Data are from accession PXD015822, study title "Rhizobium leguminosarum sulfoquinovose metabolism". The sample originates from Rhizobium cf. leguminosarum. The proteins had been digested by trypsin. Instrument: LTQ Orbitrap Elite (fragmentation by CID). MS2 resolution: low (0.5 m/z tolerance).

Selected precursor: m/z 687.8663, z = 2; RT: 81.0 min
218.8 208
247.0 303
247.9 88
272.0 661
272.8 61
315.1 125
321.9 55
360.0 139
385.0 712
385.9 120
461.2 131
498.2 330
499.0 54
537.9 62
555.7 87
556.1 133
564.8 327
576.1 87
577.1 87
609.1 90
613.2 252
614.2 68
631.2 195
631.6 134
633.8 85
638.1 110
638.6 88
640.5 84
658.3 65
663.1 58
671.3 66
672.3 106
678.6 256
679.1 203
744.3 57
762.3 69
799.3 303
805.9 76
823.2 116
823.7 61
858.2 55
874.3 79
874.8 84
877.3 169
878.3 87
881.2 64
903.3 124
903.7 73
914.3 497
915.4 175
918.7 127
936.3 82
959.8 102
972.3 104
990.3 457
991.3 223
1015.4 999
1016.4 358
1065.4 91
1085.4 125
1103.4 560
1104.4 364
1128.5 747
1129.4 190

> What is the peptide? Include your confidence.
VFITDDADLLPR
Match probability: 99%

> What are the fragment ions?
y2 +PR 272.0 | y3 +L 385.0 | y4 +L 498.2 | y5 +D 613.2 | y7 +DA 799.3 | y8 +D 914.3 | y9 +T 1015.4 | y10 +I 1128.5 | y10++ 564.8 | y11++ +F 638.1 | b2 +VF 247.0 | b3 +I 360.0 | b4 +T 461.2 | b5 +D 576.1 | b7 +DA 762.3 | b8 +D 877.3 | b9 +L 990.3 | b10 +L 1103.4 | b7-H2O 744.3 | b9-H2O 972.3 | b10-H2O 1085.4 | precursor-H2O++ 678.6 | y3 iso1 385.9 | y4 iso1 499.0 | y5 iso1 614.2 | b8 iso1 878.3 | y8 iso1 915.4 | b9 iso1 991.3 | y9 iso1 1016.4 | b10 iso1 1104.4 | y10 iso1 1129.4

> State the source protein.
Chaperone protein HtpG (htpG, A0A7Y2R8K5, Rhizobium laguerreae), residues 306 to 317.